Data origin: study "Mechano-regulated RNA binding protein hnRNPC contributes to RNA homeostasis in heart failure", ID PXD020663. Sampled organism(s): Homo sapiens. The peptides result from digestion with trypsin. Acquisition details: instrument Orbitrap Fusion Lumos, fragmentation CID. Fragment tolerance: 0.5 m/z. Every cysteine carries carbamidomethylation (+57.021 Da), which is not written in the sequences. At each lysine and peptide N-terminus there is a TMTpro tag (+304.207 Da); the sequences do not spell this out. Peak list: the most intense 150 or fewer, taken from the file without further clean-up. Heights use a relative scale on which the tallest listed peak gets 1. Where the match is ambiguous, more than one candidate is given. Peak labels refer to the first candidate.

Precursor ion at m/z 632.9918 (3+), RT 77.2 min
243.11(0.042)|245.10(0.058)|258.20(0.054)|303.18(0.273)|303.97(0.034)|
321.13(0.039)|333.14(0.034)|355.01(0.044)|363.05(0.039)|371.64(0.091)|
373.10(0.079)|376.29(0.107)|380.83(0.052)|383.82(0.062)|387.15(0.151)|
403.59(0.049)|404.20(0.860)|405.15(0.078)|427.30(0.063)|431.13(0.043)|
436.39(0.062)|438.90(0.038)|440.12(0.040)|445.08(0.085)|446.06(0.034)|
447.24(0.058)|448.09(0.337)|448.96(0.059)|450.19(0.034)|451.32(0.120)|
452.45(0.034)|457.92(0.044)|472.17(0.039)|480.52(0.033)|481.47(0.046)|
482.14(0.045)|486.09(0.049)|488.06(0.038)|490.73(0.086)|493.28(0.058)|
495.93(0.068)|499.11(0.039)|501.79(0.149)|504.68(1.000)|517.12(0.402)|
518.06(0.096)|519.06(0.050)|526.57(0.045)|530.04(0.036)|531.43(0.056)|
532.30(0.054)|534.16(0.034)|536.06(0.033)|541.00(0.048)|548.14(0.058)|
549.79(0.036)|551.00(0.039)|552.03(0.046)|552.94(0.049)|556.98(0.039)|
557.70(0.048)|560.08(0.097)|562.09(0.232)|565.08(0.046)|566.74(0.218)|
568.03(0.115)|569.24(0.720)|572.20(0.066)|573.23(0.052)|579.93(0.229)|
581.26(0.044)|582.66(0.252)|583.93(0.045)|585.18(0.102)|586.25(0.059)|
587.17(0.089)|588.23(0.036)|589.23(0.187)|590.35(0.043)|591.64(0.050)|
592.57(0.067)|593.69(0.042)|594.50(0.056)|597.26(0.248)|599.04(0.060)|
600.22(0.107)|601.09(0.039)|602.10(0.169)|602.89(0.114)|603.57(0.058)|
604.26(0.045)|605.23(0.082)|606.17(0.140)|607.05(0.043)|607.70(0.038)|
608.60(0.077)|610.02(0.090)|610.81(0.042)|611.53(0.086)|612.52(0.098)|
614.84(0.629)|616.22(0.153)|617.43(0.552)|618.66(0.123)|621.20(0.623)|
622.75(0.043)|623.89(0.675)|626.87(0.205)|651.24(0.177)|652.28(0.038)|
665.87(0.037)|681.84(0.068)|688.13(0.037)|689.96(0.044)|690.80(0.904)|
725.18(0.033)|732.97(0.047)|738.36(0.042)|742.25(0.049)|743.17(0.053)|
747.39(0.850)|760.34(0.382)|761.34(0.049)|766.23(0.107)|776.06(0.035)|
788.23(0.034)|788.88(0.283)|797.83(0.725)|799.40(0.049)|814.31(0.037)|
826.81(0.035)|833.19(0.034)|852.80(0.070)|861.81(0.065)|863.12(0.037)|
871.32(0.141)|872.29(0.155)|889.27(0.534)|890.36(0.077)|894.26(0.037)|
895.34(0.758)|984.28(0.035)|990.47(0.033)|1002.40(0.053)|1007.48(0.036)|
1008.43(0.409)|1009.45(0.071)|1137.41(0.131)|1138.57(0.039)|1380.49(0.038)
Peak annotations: 303.18 -> y2; 404.20 -> y3; 517.12 -> y4; 760.34 -> y6; 889.27 -> y7; 445.08 -> y7^2; 1002.40 -> y8; 501.79 -> y8^2; 566.74 -> y9^2; 623.89 -> y10^2; 376.29 -> b1; 447.24 -> b2; 651.24 -> b4; 766.23 -> b5; 895.34 -> b6; 1008.43 -> b7; 504.68 -> b7^2; 1137.41 -> b8; 569.24 -> b8^2; 1380.49 -> b10; 690.80 -> b10^2; 747.39 -> b11^2; 797.83 -> b12^2; 387.15 -> y3-NH3; 872.29 -> y7-NH3; 788.88 -> b12-H2O^2; 405.15 -> y3 M+1; 518.06 -> y4 M+1; 652.28 -> b4 M+1; 890.36 -> y7 M+1; 1009.45 -> b7 M+1; 1138.57 -> b8 M+1
Putative peptide: AAGFDEIEQDLTQR
Probability correct: 0.99
Elemental formula: C75[13C]7H130N20[15N]2O29
Calculated monoisotopic mass: 1895.9550 Da
Precursor error: -0.7 ppm
Share of listed intensity explained: 52%
Backbone bonds with an ion: 10 of 13
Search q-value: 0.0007
Source protein: Antiviral innate immune response receptor RIG-I (RIGI, O95786)
Protein's organism: Homo sapiens